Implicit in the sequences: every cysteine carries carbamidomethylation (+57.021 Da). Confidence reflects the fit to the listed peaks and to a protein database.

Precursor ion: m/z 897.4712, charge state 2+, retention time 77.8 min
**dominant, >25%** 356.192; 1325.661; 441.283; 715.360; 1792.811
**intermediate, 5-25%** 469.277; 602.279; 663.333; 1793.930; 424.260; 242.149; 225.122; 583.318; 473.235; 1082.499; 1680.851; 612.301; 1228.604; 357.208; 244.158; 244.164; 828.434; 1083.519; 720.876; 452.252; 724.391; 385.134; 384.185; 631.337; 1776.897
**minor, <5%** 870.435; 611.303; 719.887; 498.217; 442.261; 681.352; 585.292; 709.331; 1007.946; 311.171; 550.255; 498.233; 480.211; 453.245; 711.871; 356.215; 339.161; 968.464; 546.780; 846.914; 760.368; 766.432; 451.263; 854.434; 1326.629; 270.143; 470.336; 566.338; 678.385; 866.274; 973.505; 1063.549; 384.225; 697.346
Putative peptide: LQNLPDGDLLLENDPK (prob. 0.99)
Modified residues: none
Monoisotopic mass: 1792.9207 Da
Matched intensity: 66%
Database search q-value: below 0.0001
Source protein: Uncharacterized mitochondrial carrier C12D12.05c (SPBC12D12.05c, O94502)
Precursor neutral mass: 1792.928 Da
Residues the ladder does not order: G7-L9, N13-D14, P15-K16
Assigned peaks: 225.122 [b(2)-17] | 242.149 [b(2)] | 244.164 [y(2)] | 339.161 [b(3)-17] | 356.192 [b(3)] | 356.215 [int LLE] | 385.134 [int PDGD] | 441.283 [a(4)] | 451.263 [b(4)-18] | 452.252 [b(4)-17] | 453.245 [int QNLP] | 469.277 [b(4)] | 473.235 [y(4)] | 498.217 [int PDGDL] | 566.338 [b(5)] | 602.279 [y(5)] | 611.303 [int PDGDLL] | 663.333 [y(12)(2+)] | 681.352 [b(6)] | 697.346 [y(6)-18] | 715.360 [y(6)] | 719.887 [y(13)(2+)] | 828.434 [y(7)] | 1228.604 [y(11)] | 1325.661 [y(12)] | 1680.851 [y(15)] | 1793.930 [p]

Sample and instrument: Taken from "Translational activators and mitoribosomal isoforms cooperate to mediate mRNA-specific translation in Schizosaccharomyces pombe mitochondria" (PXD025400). The sample was prepared from Schizosaccharomyces pombe 927. Conditions of this sample: material: mitochondria; extract: anti-cMyc immunoprecipitate. The protease here was trypsin. The data come from timsTOF Pro.